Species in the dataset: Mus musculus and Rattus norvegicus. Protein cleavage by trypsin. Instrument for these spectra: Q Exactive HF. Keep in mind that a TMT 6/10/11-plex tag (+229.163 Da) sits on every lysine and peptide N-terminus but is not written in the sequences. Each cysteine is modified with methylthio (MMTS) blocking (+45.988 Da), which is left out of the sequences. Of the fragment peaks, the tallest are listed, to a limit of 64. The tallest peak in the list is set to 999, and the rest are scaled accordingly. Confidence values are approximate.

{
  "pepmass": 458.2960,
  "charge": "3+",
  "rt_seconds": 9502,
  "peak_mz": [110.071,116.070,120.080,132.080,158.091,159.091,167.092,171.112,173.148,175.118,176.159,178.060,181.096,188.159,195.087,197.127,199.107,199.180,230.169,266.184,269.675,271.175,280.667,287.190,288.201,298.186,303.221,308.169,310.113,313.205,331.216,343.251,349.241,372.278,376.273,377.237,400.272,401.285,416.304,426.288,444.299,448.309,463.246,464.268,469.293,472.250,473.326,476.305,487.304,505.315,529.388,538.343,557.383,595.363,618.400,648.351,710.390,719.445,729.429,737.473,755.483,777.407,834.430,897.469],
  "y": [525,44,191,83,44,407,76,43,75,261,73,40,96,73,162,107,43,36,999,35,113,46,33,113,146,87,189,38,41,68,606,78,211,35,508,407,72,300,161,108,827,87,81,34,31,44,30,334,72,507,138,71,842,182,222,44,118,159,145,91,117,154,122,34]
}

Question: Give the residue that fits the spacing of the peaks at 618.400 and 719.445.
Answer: A gap of 101.045 fits threonine (T), residue mass 101.048.

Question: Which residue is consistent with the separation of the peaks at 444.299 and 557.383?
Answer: Gap: 113.084 | Match: leucine or isoleucine (L/I) | Residue mass: 113.084

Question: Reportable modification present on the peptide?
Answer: No modifications to list.

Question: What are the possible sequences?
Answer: {"TLIPTLEK": "99%"}

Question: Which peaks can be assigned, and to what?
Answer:
| m/z | ion |
|---|---|
| 171.112 | int(PT-CO) |
| 181.096 | int(PT-H2O) |
| 199.107 | int(PT) |
| 230.169 | cleaved tag |
| 303.221 | a1 |
| 331.216 | b1 |
| 376.273 | y1 |
| 416.304 | a2 |
| 426.288 | b2-H2O |
| 444.299 | b2 |
| 487.304 | y2-H2O |
| 505.315 | y2 |
| 529.388 | a3 |
| 557.383 | b3 |
| 618.400 | y3 |
| 719.445 | y4 |
| 737.473 | b5-H2O |
| 755.483 | b5 |